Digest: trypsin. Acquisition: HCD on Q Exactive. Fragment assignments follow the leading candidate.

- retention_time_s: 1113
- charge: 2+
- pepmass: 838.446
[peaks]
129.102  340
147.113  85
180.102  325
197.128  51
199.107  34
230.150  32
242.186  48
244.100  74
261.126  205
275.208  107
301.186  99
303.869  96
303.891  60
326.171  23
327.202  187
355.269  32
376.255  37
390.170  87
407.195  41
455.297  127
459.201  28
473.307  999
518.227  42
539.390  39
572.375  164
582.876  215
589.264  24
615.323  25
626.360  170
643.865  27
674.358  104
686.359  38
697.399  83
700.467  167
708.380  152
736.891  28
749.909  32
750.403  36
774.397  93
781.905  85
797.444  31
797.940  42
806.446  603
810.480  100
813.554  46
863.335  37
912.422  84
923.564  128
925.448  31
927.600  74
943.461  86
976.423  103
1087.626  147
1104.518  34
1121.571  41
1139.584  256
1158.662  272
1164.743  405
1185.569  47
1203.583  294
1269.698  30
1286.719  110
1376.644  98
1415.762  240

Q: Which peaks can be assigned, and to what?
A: y1-H2O (129.102) | y1 (147.113) | b2-CH4SO (197.128) | int(PT) (199.107) | int(TK) (230.150) | int(IK) (242.186) | b2 (261.126) | y2 (275.208) | b3-CH4SO (326.171) | int(PTK) (327.202) | y3 (376.255) | b3 (390.170) | y4-H2O (455.297) | int(AC[Carbamidomethyl]NI) (459.201) | y4 (473.307) | b4 (518.227) | y5 (572.375) | b5 (589.264) | y11(2+) (643.865) | y6 (700.467) | y12(2+) (708.380) | y13-CH4SO(2+) (749.909) | y13(2+) (781.905) | p-CH4SO(2+) (806.446) | y7 (813.554) | b7 (863.335) | b8-CH4SO (912.422) | y8 (927.600) | b8 (976.423) | y9 (1087.626) | b9 (1104.518) | b10-CH4SO (1139.584) | y10 (1158.662) | b10-H2O (1185.569) | b10 (1203.583) | y11-NH3 (1269.698) | y11 (1286.719) | y12 (1415.762)

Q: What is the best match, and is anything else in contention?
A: {"LM[Oxidation]EQAC[Carbamidomethyl]NIKVPTKK": "confident, 99%"}

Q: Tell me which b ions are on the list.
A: b2, b3, b4, b5, b7, b8, b9 and b10.